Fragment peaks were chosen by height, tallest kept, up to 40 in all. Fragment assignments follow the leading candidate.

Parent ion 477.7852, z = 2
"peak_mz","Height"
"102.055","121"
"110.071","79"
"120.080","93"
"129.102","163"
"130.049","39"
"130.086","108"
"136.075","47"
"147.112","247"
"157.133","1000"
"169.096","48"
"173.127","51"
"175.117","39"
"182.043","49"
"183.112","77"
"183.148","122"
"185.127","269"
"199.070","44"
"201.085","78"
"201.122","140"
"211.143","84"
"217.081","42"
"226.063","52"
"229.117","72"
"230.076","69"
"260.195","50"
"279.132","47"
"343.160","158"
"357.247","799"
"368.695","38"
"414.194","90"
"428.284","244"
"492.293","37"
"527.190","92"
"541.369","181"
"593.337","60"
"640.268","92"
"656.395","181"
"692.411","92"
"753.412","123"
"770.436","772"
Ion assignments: 147.112 = y(1) +K, 260.195 = y(2) +I, 357.247 = y(3) +P, 428.284 = y(4) +A, 541.369 = y(5) +L, 656.395 = y(6) +D, 770.436 = y(7) +N, 185.127 = b(2) +AL, 414.194 = b(4) +ND, 129.102 = y(1)-H2O, 130.086 = y(1)-NH3, 753.412 = y(7)-NH3, 157.133 = a(2), 169.096 = internal AP, 183.148 = internal PI-CO, 201.122 = internal DL-CO, 211.143 = internal PI, 229.117 = internal DL, 230.076 = internal ND, 343.160 = internal LND
Peptide: ALNDLAPIK
Certainty: almost certain
Modified residues: none
Molecular formula: C43H75N11O13
Calculated monoisotopic mass: 953.5546 Da
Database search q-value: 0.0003
From protein: Glyceraldehyde-3-phosphate dehydrogenase (gap, A0ABX6JJX8)
Protein positions: 164-172
Neutral mass: 953.556 Da
Order not shown by the fragments: A1-L2

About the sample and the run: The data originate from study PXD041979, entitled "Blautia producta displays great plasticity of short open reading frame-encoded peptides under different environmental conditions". The material is from Blautia producta ATCC 27340 = DSM 2950. Experimental condition: strain: DSM 2950; genome: CP039126; material: cells; time: exponential phase; medium: YCFA; extract: low-molecular-weight fraction, basic depletion (ACN/TEAB). The digesting enzyme was trypsin. These are HCD spectra.